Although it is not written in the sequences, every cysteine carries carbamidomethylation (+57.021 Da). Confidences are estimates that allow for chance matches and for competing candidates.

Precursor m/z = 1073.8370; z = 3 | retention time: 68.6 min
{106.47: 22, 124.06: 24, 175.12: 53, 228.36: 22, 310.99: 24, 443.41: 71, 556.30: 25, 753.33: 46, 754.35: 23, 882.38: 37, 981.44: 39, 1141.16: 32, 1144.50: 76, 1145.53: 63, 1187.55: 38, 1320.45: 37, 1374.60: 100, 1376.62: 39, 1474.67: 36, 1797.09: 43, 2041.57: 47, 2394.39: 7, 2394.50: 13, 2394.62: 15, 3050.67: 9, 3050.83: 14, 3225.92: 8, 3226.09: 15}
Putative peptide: VGKDGVIDVGEAQTM(ox)ETVTEYVEGMQFDR, 0.90
Mass error: +4.5 ppm
Matched intensity: 38%
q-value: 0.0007
From protein: Chaperonin GroEL (groEL, A0AA87TFM2)
Location: 168-196
Order taken from the database: V1-V6, I7-V18, T19-E20, G24-D28
Ions assigned:
ion	m/z
y11+	1374.60
y9+	1144.50
y1+	175.12
y6+	753.33
y8+	981.44
y7+	882.38
b6+	556.30

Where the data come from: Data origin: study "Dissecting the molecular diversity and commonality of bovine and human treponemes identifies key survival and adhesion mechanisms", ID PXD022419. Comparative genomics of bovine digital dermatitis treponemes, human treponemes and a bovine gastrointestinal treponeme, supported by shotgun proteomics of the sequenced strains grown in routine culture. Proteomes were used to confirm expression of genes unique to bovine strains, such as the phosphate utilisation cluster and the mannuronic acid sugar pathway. Sample conditions: material: cell pellet. The proteins were cleaved with trypsin. The measurements were made on Q Exactive.